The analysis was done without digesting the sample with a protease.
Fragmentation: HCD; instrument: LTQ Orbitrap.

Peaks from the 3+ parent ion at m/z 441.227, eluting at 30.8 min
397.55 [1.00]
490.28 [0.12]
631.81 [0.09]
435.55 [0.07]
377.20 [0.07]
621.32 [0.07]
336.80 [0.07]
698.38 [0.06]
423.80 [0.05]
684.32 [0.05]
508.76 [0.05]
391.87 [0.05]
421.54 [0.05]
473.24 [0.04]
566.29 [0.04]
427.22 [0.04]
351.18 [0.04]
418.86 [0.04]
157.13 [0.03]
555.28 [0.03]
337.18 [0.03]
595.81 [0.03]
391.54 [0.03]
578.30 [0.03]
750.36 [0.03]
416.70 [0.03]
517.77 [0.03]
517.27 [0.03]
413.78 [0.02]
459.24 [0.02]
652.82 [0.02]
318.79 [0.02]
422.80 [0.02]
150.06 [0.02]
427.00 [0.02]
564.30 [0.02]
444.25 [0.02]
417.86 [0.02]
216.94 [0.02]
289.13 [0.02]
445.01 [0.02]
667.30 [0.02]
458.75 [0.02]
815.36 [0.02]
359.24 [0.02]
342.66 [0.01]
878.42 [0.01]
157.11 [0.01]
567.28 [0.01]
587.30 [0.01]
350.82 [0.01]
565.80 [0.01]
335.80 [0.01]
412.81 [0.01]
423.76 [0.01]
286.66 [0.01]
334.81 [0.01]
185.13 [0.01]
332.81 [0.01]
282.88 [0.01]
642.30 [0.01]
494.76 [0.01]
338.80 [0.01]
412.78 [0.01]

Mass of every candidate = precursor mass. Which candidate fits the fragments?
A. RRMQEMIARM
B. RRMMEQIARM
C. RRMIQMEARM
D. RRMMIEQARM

A, RRMQEMIARM. Matched b and y ions by option: 13 for A, 9 for B, 7 for C and 7 for D.

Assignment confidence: 99%
Marked peaks: 150.06 -> y1; 157.11 -> b2 2+; 286.66 -> b4 2+; 289.13 -> y2-NH3; 342.66 -> b5-NH3 2+; 351.18 -> b5 2+; 377.20 -> y3; 416.70 -> b6 2+; 427.22 -> b3-NH3; 435.55 -> precursor-NH3 3+; 444.25 -> b3; 473.24 -> b7 2+; 490.28 -> y4; 508.76 -> b8 2+; 555.28 -> b4-NH3; 578.30 -> b9-NH3 2+; 621.32 -> y5; 684.32 -> b5-NH3; 750.36 -> y6; 815.36 -> b6-NH3; 878.42 -> y7